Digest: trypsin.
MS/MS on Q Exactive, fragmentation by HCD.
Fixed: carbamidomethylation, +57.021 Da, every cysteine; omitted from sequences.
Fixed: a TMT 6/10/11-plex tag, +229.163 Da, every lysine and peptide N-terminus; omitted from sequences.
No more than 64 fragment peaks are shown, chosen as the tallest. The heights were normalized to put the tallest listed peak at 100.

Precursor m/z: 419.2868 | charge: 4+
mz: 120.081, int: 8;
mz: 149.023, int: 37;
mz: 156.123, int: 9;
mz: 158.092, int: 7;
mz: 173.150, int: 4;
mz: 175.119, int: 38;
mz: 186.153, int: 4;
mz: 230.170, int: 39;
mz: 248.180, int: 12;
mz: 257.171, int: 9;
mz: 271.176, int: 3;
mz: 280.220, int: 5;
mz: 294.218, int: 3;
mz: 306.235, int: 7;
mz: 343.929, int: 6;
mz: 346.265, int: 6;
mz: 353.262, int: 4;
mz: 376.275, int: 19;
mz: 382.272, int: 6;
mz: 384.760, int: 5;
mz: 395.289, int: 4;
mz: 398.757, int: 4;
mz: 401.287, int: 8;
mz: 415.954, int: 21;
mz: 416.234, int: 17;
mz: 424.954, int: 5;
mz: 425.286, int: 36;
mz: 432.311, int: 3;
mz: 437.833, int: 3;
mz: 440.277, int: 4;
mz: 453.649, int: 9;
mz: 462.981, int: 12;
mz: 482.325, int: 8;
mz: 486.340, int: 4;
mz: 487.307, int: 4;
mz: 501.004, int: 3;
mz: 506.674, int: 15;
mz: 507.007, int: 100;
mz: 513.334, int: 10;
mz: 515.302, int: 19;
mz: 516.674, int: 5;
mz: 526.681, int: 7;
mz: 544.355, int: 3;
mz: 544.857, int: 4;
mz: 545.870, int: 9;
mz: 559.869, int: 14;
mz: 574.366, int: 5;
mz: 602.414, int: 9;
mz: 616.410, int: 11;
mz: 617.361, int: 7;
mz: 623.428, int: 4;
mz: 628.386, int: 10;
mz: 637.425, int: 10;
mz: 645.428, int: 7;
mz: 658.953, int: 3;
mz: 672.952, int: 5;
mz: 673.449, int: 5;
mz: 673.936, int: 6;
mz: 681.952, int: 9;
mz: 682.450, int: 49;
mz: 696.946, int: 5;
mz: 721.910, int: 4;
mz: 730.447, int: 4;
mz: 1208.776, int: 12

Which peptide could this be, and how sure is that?
KKLSELLR
Confidence in the match: confident

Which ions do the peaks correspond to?
y1-NH3 (158.09); y1 (175.12); cleaved tag (230.17); y2-NH3 (271.18); b1++ (294.22); b3+++ (353.26); b4+++ (382.27); y3 (401.29); b5+++ (425.29); b6+++ (462.98); y7++ (544.36); y7++ iso1 (544.86); y5 (617.36); b5++ (637.43); y6 (730.45)

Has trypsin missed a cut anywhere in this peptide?
The sequence shows 2: after K1 and K2.

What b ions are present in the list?
b1, b3, b4, b5 and b6.

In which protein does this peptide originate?
Heat shock protein HSP 90-alpha (HSP90AA1, P07900), residues 457 to 464.

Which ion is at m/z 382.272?
That peak, m/z 382.272, is b4+++: the first 4 residues (KKLS), charge 3+.